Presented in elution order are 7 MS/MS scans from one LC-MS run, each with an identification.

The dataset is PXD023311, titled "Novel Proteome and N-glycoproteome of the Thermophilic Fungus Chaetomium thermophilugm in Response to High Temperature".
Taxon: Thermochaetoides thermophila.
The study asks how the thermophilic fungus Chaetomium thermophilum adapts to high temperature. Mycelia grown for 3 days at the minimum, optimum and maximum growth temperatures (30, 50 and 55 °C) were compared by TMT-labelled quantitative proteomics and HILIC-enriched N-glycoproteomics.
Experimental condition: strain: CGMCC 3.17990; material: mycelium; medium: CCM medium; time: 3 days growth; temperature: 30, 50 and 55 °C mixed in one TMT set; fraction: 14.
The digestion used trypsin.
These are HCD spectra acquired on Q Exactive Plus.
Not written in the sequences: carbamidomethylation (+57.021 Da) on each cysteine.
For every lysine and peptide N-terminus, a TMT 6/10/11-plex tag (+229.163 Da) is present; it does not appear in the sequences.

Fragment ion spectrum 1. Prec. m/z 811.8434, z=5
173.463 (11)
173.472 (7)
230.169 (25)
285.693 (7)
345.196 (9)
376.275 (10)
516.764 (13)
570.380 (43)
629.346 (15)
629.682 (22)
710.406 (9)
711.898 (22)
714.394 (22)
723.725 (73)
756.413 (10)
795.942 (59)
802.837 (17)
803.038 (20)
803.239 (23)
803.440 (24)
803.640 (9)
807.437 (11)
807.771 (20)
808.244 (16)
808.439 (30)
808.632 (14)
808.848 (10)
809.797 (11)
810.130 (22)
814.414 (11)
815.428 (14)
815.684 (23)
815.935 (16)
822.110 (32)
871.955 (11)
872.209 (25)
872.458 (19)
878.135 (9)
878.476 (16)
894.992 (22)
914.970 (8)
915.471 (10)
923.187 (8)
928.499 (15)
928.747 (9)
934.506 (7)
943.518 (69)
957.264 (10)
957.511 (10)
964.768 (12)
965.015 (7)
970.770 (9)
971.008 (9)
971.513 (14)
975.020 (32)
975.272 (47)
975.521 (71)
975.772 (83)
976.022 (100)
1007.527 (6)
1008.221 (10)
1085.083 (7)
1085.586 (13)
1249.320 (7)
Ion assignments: 376.275 y1 +K, 570.380 y3 +PP, 285.693 y3++, 711.898 y12++, 795.942 y14++ +PA, 894.992 y16++ +PT, 943.518 y17++ +P, 629.346 y17+++, 809.797 y20+++ +PSK, 923.187 y24+++, 1008.221 y27+++ +PGT, 345.196 b1 +D, 516.764 b8++, 814.414 b15++, 1085.083 b18++ +PSK, 723.725 b18+++, 822.110 b21+++ +PPT, 878.135 b23+++ +PA, 934.506 y17-H2O++, 808.244 precursor-NH3^5, 230.169 tag ion, 629.682 y17+++ isotope, 808.439 precursor-NH3^5 isotope, 810.130 y20+++ isotope, 878.476 b23+++ isotope, 1085.586 b18++ isotope
Interpretation: DAGTSSQRPGTPATAPSKPPTPAPAASSGRPEPPK isolated at M+1
Confidence: 0.90
Close rivals: none in contention
Formula: C167[13C]12H292N47[15N]3O56; Share of listed intensity explained: 43%; Bonds covered: 10 of 34; Protein's organism: Chaetomium thermophilum; Observed mass: 4054.181 Da (M+1 peak)

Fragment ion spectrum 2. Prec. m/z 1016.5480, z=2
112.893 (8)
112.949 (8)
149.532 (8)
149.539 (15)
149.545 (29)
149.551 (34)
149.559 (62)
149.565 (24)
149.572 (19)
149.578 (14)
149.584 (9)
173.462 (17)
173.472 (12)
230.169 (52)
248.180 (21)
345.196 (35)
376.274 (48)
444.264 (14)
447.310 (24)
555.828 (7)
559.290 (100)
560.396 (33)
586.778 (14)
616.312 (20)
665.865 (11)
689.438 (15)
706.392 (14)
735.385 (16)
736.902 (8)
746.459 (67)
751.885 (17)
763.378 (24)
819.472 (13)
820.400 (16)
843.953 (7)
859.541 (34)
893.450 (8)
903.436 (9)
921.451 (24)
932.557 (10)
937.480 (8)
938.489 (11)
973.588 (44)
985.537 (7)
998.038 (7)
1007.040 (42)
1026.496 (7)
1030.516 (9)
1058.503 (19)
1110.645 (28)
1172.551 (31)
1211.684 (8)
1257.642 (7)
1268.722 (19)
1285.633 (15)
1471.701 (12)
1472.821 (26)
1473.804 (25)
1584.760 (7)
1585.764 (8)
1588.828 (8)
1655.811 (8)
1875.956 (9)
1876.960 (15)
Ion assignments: 376.274 y1 +K, 447.310 y2 +A, 560.396 y3 +L, 689.438 y4 +E, 746.459 y5 +G, 859.541 y6 +I, 973.588 y7 +N, 1110.645 y8 +H, 555.828 y8++, 1211.684 y9 +T, 1268.722 y10 +G, 736.902 y12++ +GF, 843.953 y14++ +VD, 345.196 b1 +D, 444.264 b2 +V, 559.290 b3 +D, 616.312 b4 +G, 763.378 b5 +F, 820.400 b6 +G, 921.451 b7 +T, 1058.503 b8 +H, 1172.551 b9 +N, 586.778 b9++, 1285.633 b10 +I, 1471.701 b12 +GE, 1584.760 b13 +L, 1655.811 b14 +A, 903.436 b7-H2O, 735.385 a5, 893.450 a7, 1030.516 a8, 1257.642 a10, 1007.040 precursor-H2O++, 230.169 tag ion, 1585.764 b13 isotope
Interpretation: DVDGFGTHNIGELAK isolated at M+1
Confidence: 0.99
Close rivals: none in contention
Formula: C84[13C]8H145N21[15N]2O28; Share of listed intensity explained: 64%; Bonds covered: 14 of 14; Protein's organism: Chaetomium thermophilum; Observed mass: 2031.081 Da (M+1 peak)

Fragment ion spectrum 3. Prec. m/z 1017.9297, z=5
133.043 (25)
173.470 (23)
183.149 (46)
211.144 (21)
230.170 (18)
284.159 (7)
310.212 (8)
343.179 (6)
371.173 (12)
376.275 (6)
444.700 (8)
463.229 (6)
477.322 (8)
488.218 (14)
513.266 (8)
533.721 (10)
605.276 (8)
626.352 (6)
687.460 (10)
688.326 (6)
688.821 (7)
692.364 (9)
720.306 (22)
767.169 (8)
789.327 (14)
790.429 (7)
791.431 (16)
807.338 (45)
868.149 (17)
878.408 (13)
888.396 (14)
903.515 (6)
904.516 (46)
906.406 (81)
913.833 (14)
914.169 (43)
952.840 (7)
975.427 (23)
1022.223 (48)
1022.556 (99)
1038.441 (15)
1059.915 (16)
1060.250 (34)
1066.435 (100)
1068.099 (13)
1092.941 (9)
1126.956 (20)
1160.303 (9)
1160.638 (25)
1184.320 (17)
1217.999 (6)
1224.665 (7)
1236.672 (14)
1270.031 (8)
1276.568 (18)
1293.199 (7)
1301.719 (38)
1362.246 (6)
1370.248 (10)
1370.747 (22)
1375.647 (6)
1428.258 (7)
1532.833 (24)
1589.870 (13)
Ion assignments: 376.275 y1 +K, 477.322 y2 +T, 687.460 y4 +PI, 1068.099 y12++, 1301.719 y16++, 868.149 y16+++, 1370.248 y17++ +H, 913.833 y17+++, 1532.833 y20++ +PLD, 1022.223 y20+++, 1059.915 y21+++ +L, 1092.941 y22+++ +V, 1160.303 y24+++ +TT, 1236.672 y27+++ +GTA, 605.276 b3 +EMD, 720.306 b4 +D, 807.338 b5 +S, 906.406 b6 +V, 1066.435 b7 +C, 1276.568 b9 +PI, 1375.647 b10 +V, 1293.199 y16-NH3++, 789.327 b5-H2O, 888.396 b6-H2O, 878.408 a6, 1038.441 a7, 183.149 PI-CO internal, 211.144 PI internal, 310.212 PIV internal, 371.173 CPI internal, 463.229 PLDH internal, 133.043 immonium C(cam), 230.170 tag ion, 914.169 y17+++ isotope, 1022.556 y20+++ isotope, 1060.250 y21+++ isotope, 1160.638 y24+++ isotope, 1370.747 y17++ isotope
Interpretation: EMDDSVCPIVGTATTVLPLDHPQLEGKEEEKECPITK isolated at M+3
Confidence: 0.85
Close rivals: none in contention
Formula: C209[13C]16H369N49[15N]4O72S3; Share of listed intensity explained: 76%; Bonds covered: 17 of 36; Protein's organism: Chaetomium thermophilum; Observed mass: 5084.612 Da (M+3 peak)

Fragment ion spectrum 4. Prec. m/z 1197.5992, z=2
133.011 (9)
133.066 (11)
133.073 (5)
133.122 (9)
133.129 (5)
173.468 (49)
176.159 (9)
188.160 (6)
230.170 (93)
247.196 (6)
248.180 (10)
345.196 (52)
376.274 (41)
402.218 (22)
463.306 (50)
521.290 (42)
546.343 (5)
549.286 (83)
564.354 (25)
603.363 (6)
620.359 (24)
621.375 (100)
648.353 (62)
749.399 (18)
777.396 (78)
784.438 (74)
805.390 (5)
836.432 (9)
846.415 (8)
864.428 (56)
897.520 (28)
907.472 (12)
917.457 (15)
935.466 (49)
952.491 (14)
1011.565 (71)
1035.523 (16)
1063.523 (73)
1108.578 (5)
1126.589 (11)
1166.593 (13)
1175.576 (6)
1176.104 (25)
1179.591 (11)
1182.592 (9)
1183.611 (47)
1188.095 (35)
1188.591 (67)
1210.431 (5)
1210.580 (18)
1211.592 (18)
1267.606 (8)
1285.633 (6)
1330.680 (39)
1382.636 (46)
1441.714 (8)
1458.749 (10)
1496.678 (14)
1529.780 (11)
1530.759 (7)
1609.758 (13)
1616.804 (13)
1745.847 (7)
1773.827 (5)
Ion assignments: 376.274 y1 +K, 463.306 y2 +S, 564.354 y3 +T, 621.375 y4 +G, 784.438 y5 +Y, 897.520 y6 +L, 1011.565 y7 +N, 1126.589 y8 +D, 1183.611 y9 +G, 1330.680 y10 +F, 1458.749 y11 +Q, 1529.780 y12 +A, 1616.804 y13 +S, 1745.847 y14 +E, 345.196 b1 +D, 402.218 b2 +G, 549.286 b3 +F, 648.353 b4 +V, 777.396 b5 +E, 864.428 b6 +S, 935.466 b7 +A, 1063.523 b8 +Q, 1210.580 b9 +F, 1267.606 b10 +G, 1382.636 b11 +D, 1496.678 b12 +N, 1609.758 b13 +L, 546.343 y3-H2O, 603.363 y4-H2O, 1108.578 y8-H2O, 1166.593 y9-NH3, 1441.714 y11-NH3, 846.415 b6-H2O, 917.457 b7-H2O, 521.290 a3, 620.359 a4, 749.399 a5, 836.432 a6, 907.472 a7, 1035.523 a8, 1182.592 a9, 1188.095 precursor-H2O++, 1188.591 precursor-NH3++, 230.170 tag ion, 1211.592 b9 isotope
Interpretation: DGFVESAQFGDNLYGTSK isolated at M+1
Confidence: 0.99
Close rivals: none in contention
Formula: C101[13C]8H163N23[15N]2O35; Share of listed intensity explained: 88%; Bonds covered: 17 of 17; Protein's organism: Chaetomium thermophilum; Observed mass: 2393.184 Da (M+1 peak)

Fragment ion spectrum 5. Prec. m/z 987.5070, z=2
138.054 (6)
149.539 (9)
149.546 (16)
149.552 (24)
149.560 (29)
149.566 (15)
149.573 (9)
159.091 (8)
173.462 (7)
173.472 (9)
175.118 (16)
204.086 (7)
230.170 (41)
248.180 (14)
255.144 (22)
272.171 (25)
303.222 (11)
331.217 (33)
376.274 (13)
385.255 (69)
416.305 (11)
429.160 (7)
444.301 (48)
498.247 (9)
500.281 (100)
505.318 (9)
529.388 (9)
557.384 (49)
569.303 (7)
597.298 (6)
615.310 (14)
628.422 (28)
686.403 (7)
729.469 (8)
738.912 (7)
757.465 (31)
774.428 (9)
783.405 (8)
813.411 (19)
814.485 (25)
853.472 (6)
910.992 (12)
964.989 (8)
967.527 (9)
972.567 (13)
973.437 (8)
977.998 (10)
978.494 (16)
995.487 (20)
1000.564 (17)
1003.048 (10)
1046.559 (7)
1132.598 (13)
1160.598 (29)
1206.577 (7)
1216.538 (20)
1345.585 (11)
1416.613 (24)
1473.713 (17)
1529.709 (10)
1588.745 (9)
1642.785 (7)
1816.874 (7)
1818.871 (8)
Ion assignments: 175.118 y1 +R, 272.171 y2 +P, 385.255 y3 +L, 500.281 y4 +D, 615.310 y5 +N(+0.98), 813.411 y7 +PT, 973.437 y8 +C, 1216.538 y10 +GW, 1345.585 y11 +E, 1416.613 y12 +A, 1529.709 y13 +I, 1642.785 y14 +L, 331.217 b1 +T, 444.301 b2 +L, 557.384 b3 +I, 628.422 b4 +A, 757.465 b5 +E, 814.485 b6 +G, 1000.564 b7 +W, 1160.598 b8 +C, 1473.713 b11 +PTN(+0.98), 1588.745 b12 +D, 255.144 y2-NH3, 597.298 y5-H2O, 303.222 a1, 416.305 a2, 529.388 a3, 729.469 a5, 972.567 a7, 1132.598 a8, 977.998 precursor-H2O++, 978.494 precursor-NH3++, 429.160 PTN(+0.98)D internal, 159.091 immonium W, 230.170 tag ion
Interpretation: TLIAEGWCPTN(+0.98)DLPR isolated at M+1
Confidence: 0.90
Close rivals: none in contention
Formula: C84[13C]4H138N21[15N]O27S; Share of listed intensity explained: 72%; Bonds covered: 13 of 14; Protein's organism: Chaetomium thermophilum; Observed mass: 1972.999 Da (M+1 peak)

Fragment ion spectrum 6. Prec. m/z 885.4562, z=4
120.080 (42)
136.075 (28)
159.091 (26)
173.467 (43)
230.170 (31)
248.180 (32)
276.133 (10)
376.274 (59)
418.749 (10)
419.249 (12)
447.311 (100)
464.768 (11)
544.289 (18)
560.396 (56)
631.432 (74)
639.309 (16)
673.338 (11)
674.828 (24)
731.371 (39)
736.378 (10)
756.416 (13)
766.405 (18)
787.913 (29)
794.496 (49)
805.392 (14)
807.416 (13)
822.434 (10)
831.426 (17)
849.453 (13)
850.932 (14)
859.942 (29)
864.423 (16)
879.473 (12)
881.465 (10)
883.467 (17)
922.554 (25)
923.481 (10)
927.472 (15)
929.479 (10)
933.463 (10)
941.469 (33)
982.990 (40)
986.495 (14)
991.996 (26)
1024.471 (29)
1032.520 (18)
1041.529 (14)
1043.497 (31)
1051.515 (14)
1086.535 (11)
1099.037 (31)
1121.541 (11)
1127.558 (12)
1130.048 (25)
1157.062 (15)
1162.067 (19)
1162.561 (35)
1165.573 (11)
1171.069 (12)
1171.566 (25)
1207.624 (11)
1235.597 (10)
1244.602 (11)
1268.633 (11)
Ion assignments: 376.274 y1 +K, 447.311 y2 +A, 560.396 y3 +I, 631.432 y4 +A, 794.496 y5 +Y, 922.554 y6 +Q, 923.481 y23+++, 544.289 b3 +QAD, 673.338 b4 +E, 883.467 b6 +PL, 1043.497 b7 +C, 639.309 b9++ +PH, 674.828 b10++ +A, 731.371 b11++ +L, 787.913 b12++ +L, 831.426 b13++ +S, 859.942 b14++ +G, 941.469 b15++ +Y, 991.996 b16++ +T, 1041.529 b17++ +V, 1099.037 b18++ +D, 1127.558 b19++ +G, 1171.069 b20++ +S, 1244.602 b21++ +F, 850.932 b14-H2O++, 982.990 b16-H2O++, 1032.520 b17-H2O++, 1162.067 b20-H2O++, 1162.561 b20-NH3++, 1235.597 b21-H2O++, 276.133 FQ internal, 120.080 immonium F, 136.075 immonium Y, 230.170 tag ion, 1171.566 b20++ isotope
Interpretation: QADEPLCPHALLSGYTVDGSFQQYAIAK isolated at M+1
Confidence: 0.98
Close rivals: none in contention
Formula: C153[13C]8H247N37[15N]2O48S; Share of listed intensity explained: 69%; Bonds covered: 24 of 27; Protein's organism: Chaetomium thermophilum; Observed mass: 3537.796 Da (M+1 peak)

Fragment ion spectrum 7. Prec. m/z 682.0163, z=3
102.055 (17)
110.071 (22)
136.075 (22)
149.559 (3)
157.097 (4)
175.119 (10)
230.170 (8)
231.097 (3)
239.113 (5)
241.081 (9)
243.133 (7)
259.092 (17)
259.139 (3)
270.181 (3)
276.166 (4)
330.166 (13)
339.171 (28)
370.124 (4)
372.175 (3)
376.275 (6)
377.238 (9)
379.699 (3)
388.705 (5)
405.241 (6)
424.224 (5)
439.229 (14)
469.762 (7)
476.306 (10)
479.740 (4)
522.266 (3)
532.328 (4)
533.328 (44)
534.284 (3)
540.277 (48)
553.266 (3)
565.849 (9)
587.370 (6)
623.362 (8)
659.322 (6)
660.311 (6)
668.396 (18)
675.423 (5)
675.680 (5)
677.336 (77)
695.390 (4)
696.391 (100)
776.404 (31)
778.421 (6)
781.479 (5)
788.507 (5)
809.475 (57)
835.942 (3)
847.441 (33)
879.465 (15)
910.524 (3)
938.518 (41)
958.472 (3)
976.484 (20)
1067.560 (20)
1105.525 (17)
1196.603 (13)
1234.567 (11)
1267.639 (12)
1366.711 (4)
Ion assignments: 175.119 y1 +R, 276.166 y2 +T, 439.229 y3 +Y, 540.277 y4 +T, 677.336 y5 +H, 339.171 y5++, 776.404 y6 +V, 388.705 y6++, 847.441 y7 +A, 424.224 y7++, 976.484 y8 +E, 1105.525 y9 +E, 553.266 y9++, 1234.567 y10 +E, 377.238 b1 +F, 476.306 b2 +V, 533.328 b3 +G, 696.391 b4 +Y, 809.475 b5 +L, 938.518 b6 +E, 1067.560 b7 +E, 1196.603 b8 +E, 1267.639 b9 +A, 1366.711 b10 +V, 259.139 y2-NH3, 522.266 y4-H2O, 659.322 y5-H2O, 660.311 y5-NH3, 330.166 y5-H2O++, 379.699 y6-H2O++, 958.472 y8-H2O, 479.740 y8-H2O++, 668.396 a4, 781.479 a5, 910.524 a6, 675.680 precursor-H2O+++, 157.097 VG internal, 231.097 EE-CO internal, 239.113 HT internal, 241.081 EE-H2O internal, 243.133 LE internal, 259.092 EE internal, 372.175 LEE internal, 102.055 immonium E, 110.071 immonium H, 136.075 immonium Y, 230.170 tag ion
Interpretation: FVGYLEEEAVHTYTR isolated at M+1
Confidence: 0.99
Close rivals: none in contention
Formula: C91[13C]4H140N21[15N]O28; Share of listed intensity explained: 89%; Bonds covered: 14 of 14; Protein's organism: Chaetomium thermophilum; Observed mass: 2043.027 Da (M+1 peak)